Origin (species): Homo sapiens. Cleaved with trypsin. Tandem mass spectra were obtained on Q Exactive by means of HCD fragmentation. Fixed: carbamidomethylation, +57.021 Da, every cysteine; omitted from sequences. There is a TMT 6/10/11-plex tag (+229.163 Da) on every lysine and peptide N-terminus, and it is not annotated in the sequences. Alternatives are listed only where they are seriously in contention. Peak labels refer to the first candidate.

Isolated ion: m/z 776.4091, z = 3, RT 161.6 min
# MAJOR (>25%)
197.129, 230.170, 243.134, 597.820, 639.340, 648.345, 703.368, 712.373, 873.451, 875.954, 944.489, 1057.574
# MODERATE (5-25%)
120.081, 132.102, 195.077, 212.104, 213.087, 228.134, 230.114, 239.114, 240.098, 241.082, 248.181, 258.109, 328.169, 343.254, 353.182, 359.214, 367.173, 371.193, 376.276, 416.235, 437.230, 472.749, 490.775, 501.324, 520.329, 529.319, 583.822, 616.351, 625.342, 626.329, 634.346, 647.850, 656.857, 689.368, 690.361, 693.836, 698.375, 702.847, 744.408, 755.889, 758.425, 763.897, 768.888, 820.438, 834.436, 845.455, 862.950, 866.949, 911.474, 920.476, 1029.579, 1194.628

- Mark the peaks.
  132.10 y_1 +I | 359.21 b_1 +E | 416.24 b_2 +G | 529.32 b_3 +I | 616.35 b_4 +S | 744.41 b_5 +Q | 873.45 b_6 +E | 944.49 b_7 +A | 1057.57 b_8 +L | 1194.63 b_9 +H | 597.82 b_9++ | 648.35 b_10++ +T | 712.37 b_11++ +Q | 834.44 b_13++ +ML | 920.48 b_15++ +TA | 243.13 y_2-H2O | 371.19 y_3-H2O | 639.34 b_10-H2O++ | 703.37 b_11-H2O++ | 768.89 b_12-H2O++ | 875.95 b_14-H2O++ | 911.47 b_15-H2O++ | 501.32 a_3 | 845.46 a_6 | 1029.58 a_8 | 212.10 int. TQ-H2O | 228.13 int. VQ | 230.11 int. TQ | 239.11 int. HT | 240.10 int. QE-H2O | 258.11 int. QE | 367.17 int. HTQ | 230.17 whole tag

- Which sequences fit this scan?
    EGISQEALHTQMLTAVQEI: 99%

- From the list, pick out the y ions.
  y1.

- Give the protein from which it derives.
  Talin-1 (TLN1, Q9Y490), residues 1691 to 1709.

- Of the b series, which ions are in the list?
  b1, b2, b3, b4, b5, b6, b7, b8, b9, b10, b11, b13 and b15.